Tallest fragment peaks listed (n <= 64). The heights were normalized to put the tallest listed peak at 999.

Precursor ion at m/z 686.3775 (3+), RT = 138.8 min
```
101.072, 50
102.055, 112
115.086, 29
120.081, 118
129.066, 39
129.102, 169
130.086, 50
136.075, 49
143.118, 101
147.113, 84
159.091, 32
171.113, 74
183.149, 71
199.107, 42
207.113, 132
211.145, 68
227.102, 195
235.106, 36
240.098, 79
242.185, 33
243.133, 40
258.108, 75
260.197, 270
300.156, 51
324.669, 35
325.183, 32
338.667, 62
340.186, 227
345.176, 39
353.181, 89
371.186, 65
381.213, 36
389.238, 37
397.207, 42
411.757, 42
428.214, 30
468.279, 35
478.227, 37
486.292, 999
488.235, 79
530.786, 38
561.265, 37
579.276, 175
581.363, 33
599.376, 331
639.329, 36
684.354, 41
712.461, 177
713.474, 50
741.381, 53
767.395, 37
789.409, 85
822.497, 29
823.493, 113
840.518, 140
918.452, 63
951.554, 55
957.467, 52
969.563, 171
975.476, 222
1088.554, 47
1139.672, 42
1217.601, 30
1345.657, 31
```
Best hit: SFKDTPLEGLEQLLPELK, probability 0.99
Chemical formula: C94H153N21O30 | Calculated mass: 2056.1092 Da | Precursor mass error: +0.7 ppm | Intensity explained: 90% | Bond coverage: 15 of 17 | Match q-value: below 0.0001 | Protein's organism: Mus musculus | Precursor neutral mass: 2056.111 Da | Order not shown by the fragments: S1-F2, K3-D4
Annotation:
ion	m/z
Q immonium	101.072
E immonium	102.055
F immonium	120.081
y1-H2O	129.102
y1-NH3	130.086
int(GL-CO)	143.118
y1	147.113
int(GL)	171.113
int(PL-CO)	183.149
int(TP)	199.107
a2	207.113
int(PL)	211.145
int(PE)	227.102
b2	235.106
int(EQ-H2O)	240.098
y2-H2O	242.185
int(LE)	243.133
int(EQ)	258.108
y2	260.197
int(LEG)	300.156
b6++	338.667
int(PLE)	340.186
int(KDT)	345.176
y3	389.238
int(PLEG)	397.207
y7-H2O++	411.757
int(GLEQ)	428.214
y4-H2O	468.279
b4	478.227
y4	486.292
b9++	488.235
b5-H2O	561.265
b5	579.276
y5-H2O	581.363
y5	599.376
int(PLEGLE)	639.329
y6	712.461
b7	789.409
y7-H2O	822.497
y7-NH3	823.493
y7	840.518
b8	918.452
y8-H2O	951.554
b9-H2O	957.467
y8	969.563
b9	975.476
b10	1088.554
y10	1139.672
b11	1217.601
b12	1345.657

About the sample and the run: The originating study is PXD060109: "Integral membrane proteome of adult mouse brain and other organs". Biological source: Mus musculus. Conditions of this sample: genotype: wild type; material: skeletal muscle; extract: integral membrane fraction (carbonate-extracted); time: adult. The protease used was trypsin.